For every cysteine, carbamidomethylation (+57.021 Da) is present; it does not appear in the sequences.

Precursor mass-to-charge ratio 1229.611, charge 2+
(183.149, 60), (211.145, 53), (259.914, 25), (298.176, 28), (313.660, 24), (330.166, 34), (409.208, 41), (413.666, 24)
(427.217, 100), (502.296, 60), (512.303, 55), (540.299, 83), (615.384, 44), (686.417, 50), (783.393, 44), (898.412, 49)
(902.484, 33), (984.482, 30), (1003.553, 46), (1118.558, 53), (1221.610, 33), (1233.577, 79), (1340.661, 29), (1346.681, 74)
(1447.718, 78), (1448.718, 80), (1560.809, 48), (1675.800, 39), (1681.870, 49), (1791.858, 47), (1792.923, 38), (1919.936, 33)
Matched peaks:
- 502.30: y4
- 615.38: y5
- 686.42: y6
- 902.48: y8
- 1003.55: y9
- 1118.56: y10
- 1233.58: y11
- 1346.68: y12
- 1447.72: y13
- 1560.81: y14
- 211.15: b2
- 298.18: b3
- 427.22: b4
- 540.30: b5
- 783.39: b7
- 898.41: b8
- 1340.66: b12
- 409.21: b4-H2O
- 183.15: a2
- 512.30: a5
- 330.17: internal-LSE
- 1448.72: y13+i
Best match: PLSELQDDLTLDDTSEALNQLK
Chance of being right: 99%
Alternative assignments: nothing close
PTMs: none
Calculated monoisotopic mass: 2457.2122 Da
Matched intensity: 78%
Species: Homo sapiens

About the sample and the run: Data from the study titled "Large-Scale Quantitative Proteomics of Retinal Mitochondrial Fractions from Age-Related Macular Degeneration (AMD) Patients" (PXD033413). Sample: Homo sapiens. Recorded for this sample: material: retinal pigment epithelium, organelle-enriched fraction; clinical group: early AMD (Minnesota Grading System stage 2). The digestion used trypsin. Tandem mass spectra were obtained on Orbitrap Fusion Lumos.